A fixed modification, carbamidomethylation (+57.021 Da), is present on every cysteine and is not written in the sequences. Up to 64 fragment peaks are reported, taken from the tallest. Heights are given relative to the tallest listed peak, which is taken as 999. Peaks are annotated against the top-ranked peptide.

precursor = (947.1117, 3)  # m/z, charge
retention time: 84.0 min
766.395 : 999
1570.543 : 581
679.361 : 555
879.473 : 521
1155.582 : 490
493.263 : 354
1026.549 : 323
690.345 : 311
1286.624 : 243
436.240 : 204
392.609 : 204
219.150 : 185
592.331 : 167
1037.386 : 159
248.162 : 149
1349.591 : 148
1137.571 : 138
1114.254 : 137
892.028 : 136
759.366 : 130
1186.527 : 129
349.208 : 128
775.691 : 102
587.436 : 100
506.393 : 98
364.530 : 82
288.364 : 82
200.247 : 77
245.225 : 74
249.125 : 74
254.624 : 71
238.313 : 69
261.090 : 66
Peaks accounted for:
m/z 219.150: a2
m/z 248.162: y2
m/z 261.090: internal ME
m/z 349.208: y3
m/z 436.240: y4
m/z 493.263: y5
m/z 592.331: y6
m/z 679.361: y7
m/z 690.345: b7
m/z 759.366: b8-H2O
m/z 766.395: y8
m/z 879.473: y9
m/z 1026.549: y10
m/z 1137.571: y11-H2O
m/z 1155.582: y11
m/z 1186.527: b12-H2O
m/z 1286.624: y12
m/z 1349.591: b13-H2O
Peptide call: FVGTDGISPNSEYWMEFLSSVGSTTK [90%]
Modifications: none
Formula: C127H187N29O43S
Theoretical neutral mass: 2838.3058 Da
Precursor error: +2.6 ppm
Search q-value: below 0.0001
Source protein: Dymeclin (A0A3Q0KI24)
Order taken from the database: F1-I7, S8-W14, T25-K26

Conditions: Sample species: Schistosoma mansoni. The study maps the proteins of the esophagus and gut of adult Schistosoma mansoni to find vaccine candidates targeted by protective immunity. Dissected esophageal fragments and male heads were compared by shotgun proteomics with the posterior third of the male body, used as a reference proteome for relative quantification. Recorded for this sample: material: esophageal fragment; time: adult, 45 days after mouse infection. Enzyme used for proteolysis: trypsin.